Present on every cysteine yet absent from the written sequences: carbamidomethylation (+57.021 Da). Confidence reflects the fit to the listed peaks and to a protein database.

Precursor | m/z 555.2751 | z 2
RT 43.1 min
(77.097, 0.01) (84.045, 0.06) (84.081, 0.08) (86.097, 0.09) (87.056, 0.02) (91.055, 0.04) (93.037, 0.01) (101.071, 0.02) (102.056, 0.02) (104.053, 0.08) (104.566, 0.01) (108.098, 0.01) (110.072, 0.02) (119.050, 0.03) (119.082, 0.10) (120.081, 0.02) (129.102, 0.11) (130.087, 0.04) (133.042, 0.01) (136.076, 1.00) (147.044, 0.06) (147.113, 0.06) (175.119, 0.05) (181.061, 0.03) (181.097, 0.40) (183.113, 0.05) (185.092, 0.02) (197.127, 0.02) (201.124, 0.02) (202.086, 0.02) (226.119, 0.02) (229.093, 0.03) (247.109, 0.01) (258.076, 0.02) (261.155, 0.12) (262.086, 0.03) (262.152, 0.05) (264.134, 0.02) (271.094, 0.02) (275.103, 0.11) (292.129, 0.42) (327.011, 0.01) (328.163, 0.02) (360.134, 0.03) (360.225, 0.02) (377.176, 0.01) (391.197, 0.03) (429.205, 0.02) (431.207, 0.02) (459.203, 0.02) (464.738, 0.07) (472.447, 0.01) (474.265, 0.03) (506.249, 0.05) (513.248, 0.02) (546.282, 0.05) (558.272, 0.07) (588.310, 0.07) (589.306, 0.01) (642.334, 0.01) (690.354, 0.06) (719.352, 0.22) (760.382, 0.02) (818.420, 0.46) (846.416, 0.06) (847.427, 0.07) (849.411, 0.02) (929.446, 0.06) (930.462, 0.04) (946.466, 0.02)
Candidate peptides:
  YQVMNNVNK 99%
Monoisotopic mass: 1108.5335 Da
Intensity explained: 62%
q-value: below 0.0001
Neutral mass: 1108.536 Da
Order not shown by the fragments: Y1-Q2
Ions assigned: 136.076 = imm(Y), 818.420 = y7, 292.129 = b2, 719.352 = y6, 261.155 = y2, 275.103 = b2-17, 129.102 = y1-18, 104.053 = imm(M), 84.081 = imm(K-17), 588.310 = y5, 147.113 = y1, 929.446 = y8-17, 84.045 = imm(Q-17), 130.087 = y1-17, 391.197 = b3, 360.134 = int. MNN, 474.265 = y4, 229.093 = int. NN, 459.203 = int. VMNN, 87.056 = imm(N), 101.071 = imm(Q), 264.134 = a2, 360.225 = y3, 328.163 = int. NNV

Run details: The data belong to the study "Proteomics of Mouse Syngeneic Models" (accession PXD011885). Organism: Mus musculus. Sample conditions: strain: EMT6; tumor type: breast cancer; extract: membrane-enriched fraction. Proteolysis was carried out with trypsin. Fragmentation: HCD; instrument: Q Exactive.